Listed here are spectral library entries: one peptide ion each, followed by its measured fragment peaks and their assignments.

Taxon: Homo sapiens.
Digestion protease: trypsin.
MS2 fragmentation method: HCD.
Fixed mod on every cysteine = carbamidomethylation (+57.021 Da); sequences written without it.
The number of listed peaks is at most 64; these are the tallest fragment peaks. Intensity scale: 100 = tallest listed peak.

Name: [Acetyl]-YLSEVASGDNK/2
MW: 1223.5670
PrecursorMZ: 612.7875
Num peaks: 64
101.071 8
110.071 15
120.081 35
128.107 14
129.102 29 y1-H2O
130.086 8 y1-NH3
136.075 77 imm Y
147.113 16 y1
160.076 5
169.133 8
175.119 16
178.086 100 a1
185.165 11
197.128 7
199.144 6
199.181 9
201.123 26 internal LS
211.108 5 internal EV-H2O
213.160 9
217.081 9 internal SE
227.176 8
229.118 6 internal EV
245.167 7
248.161 8
249.161 17
250.120 15
261.157 18 y2
272.171 38
278.116 9
291.170 67 a2
301.156 9 b2-H2O
316.151 10 internal SEV
319.166 17 b2
330.025 9
388.188 9 b3-H2O
391.203 5
406.201 7 b3
433.207 15 y4
517.236 12 b4-H2O
520.230 22 y5
531.260 6
575.208 8
591.271 28 y6
641.349 13
690.348 23 y7
698.354 6
731.866 5
747.869 10
753.387 8
760.380 14
778.901 7
779.403 9
788.413 13
791.900 7
816.396 5
819.397 17 y8
848.945 7
860.939 10
868.444 5
888.424 10
900.655 5
906.415 99 y9
1019.525 12
1142.576 12
Confidence in the match: 0.99

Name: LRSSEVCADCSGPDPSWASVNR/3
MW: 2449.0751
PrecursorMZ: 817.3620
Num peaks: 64
127.086 3 b2-NH3++
133.042 17 imm C(cam)
155.080 3 internal GP
157.096 3 internal PS-CO
159.091 5 imm W
175.118 6 y1
185.091 9 internal PS
213.086 19 internal PD
232.075 4 internal CA
248.068 3 internal CS
270.107 12 internal GPD
276.063 3 internal DC
289.160 11 y2
347.100 12 internal CAD
357.138 5 internal SGPD
371.170 2 internal PSW
388.227 6 y3
416.700 5 b7++
452.217 3 b8++
458.733 32 y8++
475.260 27 y4
509.731 6 b9++
516.239 2
517.170 3
518.248 2
546.297 40 y5
564.772 18 y10++
573.295 16 b5
578.749 2
593.283 12 y11++
636.795 3 y12++
644.366 3 a6
652.765 3 b12-H2O++
672.364 33 b6
732.375 24 y6
741.388 6
767.810 3 b14++
815.467 4
819.404 16 y7
821.398 2
832.394 14 b7
875.427 4
898.438 3
903.426 14 b8
916.458 100 y8
919.450 3
1018.457 32 b9
1031.483 7 y9
1033.483 3
1128.539 30 y10
1178.487 8 b10
1180.482 4
1185.558 19 y11
1187.551 5
1237.516 4 a11
1247.490 3
1265.518 13 b11
1272.590 13 y12
1274.606 5
1294.529 3
1322.542 27 b12
1432.600 3
1534.618 11 b14
1535.619 12 b14 isotope
Confidence in the match: 0.99

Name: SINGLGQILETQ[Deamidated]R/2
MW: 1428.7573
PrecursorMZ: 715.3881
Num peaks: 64
144.077 2 internal NG-CO
172.072 10 internal NG
173.129 44 a2
175.120 8 y1
186.088 2 internal GQ
201.124 15 b2
228.135 2 internal IN
240.136 2
241.192 2
257.162 3
268.129 3
269.187 5
285.157 13 internal ING
299.172 3 internal LGQ
304.163 3 y2
313.152 5
315.167 5 b3
325.150 2
337.151 2
342.179 3 internal NGLG
353.217 2
354.179 10 b4-H2O
355.158 3 b4-NH3
372.189 15 b4
404.226 3
405.211 11 y3
422.242 3
439.265 2
440.252 7
450.235 2
453.211 2
457.279 10 a5
467.263 5 b5-H2O
468.254 3
470.238 2
485.272 2 b5
507.256 2
524.284 2 b6-H2O
533.271 3
534.254 14 y4
566.296 2
606.329 3 y11-H2O++
615.326 2 y11++
646.354 5
647.339 29 y5
652.344 2 b7-H2O
653.336 2
706.381 3 precursor-H2O++
759.439 4
760.424 25 y6
766.418 2 b8-NH3
870.470 2 y7-H2O
871.465 3
888.479 15 y7
927.491 3 y8-H2O
928.483 6 y8-NH3
944.521 7
945.504 100 y8
1058.588 12 y9
1114.632 2
1115.612 24 y10
1195.612 2
1212.627 5 y11-NH3
1229.654 28 y11
Confidence in the match: 0.99

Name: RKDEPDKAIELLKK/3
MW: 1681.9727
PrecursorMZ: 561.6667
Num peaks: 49
120.081 9
129.103 100 y1-H2O
130.086 14 y1-NH3
131.118 10
140.335 4
143.774 5
147.113 27 y1
163.816 4
163.862 4
164.825 5
194.808 4
204.134 5
219.150 7
225.124 8 internal IE-H2O
230.437 6
242.149 10
242.187 6 internal LK
243.135 8 internal IE
294.953 11
314.172 7 internal AIE
315.167 10 internal DKA
333.176 6
349.209 8
352.417 6
370.997 26
378.158 6
380.852 6
388.295 11 y3
400.230 14 b3
435.226 10 b7++
458.230 7
461.740 9 b8-H2O++
470.749 29 b8++
472.321 9
495.233 7
499.849 7
501.381 9 y4
504.776 10
527.287 10 b9++
529.272 26 b4
544.272 8
591.820 8 b10++
630.420 11 y5
704.897 9 b12++
741.352 39 b6
743.502 24 y6
814.541 14 y7
879.414 35
990.451 9
Confidence in the match: 0.99